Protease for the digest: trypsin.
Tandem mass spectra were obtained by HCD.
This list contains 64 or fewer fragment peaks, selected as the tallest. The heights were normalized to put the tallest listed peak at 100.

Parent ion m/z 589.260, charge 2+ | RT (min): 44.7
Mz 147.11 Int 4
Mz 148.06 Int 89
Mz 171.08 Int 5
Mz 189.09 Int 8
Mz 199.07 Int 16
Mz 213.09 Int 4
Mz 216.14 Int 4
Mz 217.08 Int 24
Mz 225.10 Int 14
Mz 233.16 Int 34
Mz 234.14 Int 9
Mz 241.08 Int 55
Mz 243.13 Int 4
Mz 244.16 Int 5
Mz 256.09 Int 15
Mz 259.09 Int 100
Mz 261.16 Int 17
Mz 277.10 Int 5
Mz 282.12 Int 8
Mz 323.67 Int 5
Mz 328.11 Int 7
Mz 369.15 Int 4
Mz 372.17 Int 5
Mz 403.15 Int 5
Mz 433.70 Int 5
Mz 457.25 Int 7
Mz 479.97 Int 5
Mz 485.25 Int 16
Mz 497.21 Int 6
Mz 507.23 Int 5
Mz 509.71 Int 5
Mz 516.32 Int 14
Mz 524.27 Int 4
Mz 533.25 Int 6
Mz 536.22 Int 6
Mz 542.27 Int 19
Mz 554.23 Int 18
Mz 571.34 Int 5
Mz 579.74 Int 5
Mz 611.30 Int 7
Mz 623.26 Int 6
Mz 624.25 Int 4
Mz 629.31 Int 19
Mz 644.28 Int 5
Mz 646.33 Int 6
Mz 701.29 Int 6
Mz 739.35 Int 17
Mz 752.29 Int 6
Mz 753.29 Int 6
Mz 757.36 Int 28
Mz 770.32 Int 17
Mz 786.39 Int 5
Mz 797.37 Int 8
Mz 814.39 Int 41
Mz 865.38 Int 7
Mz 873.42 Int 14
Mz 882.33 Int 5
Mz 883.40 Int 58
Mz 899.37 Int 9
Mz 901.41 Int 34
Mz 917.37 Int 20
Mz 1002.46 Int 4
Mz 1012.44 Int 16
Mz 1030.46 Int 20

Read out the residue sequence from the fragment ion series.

Given a precursor m/z of 589.260 and a charge of 2+, the neutral mass equals 1176.505 Da.

In the y series, reading runs from the C-terminus and begins at water plus a proton (19.018):
y1 148.06: +129.04 = E
y2 277.10: +129.04 = E
y? 917.37: +640.27 = a gap of unknown composition
Going from the last y ion to the whole peptide (MH+): 260.14 = possibly F + L/I

Beginning at a proton (1.007), read the b ions from the N-terminus:
b2 261.16: +260.15 = possibly F + L/I
b4 485.25: +224.09 = possibly H + S
b5 542.27: +57.02 = G
b6 629.31: +87.04 = S
b7 757.36: +128.05 = Q
b8 814.39: +57.03 = G
b9 901.41: +87.02 = S
b10 1030.46: +129.05 = E
From the final b ion to the whole peptide (MH+ minus water): 129.04 = E

The steps fix [gap 260.15][gap 224.09]GSQGSEE, where a mass stands for residues that they leave open.

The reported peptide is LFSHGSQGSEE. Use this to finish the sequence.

- LF: calculated 260.152, observed 260.15
- SH: calculated 224.091, observed 224.09
Calculated mass 1176.505 Da; observed 1176.505 Da.

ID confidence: confident, 99%
Fragment assignments: {"148.06": "y1+", "189.09": "int. SE-CO", "199.07": "int. SE-H2O", "217.08": "int. SE", "225.10": "int. SH", "233.16": "a2+", "259.09": "y2-H2O+", "261.16": "b2+", "277.10": "y2+", "282.12": "int. SHG", "369.15": "int. SHGS", "372.17": "int. FSH", "403.15": "y4-H2O+", "457.25": "a4+", "485.25": "b4+", "542.27": "b5+", "611.30": "b6-H2O+", "629.31": "b6+", "739.35": "b7-H2O+", "757.36": "b7+", "786.39": "a8+", "814.39": "b8+", "873.42": "a9+", "883.40": "b9-H2O+", "901.41": "b9+", "917.37": "y9+", "1002.46": "a10+", "1012.44": "b10-H2O+", "1030.46": "b10+"}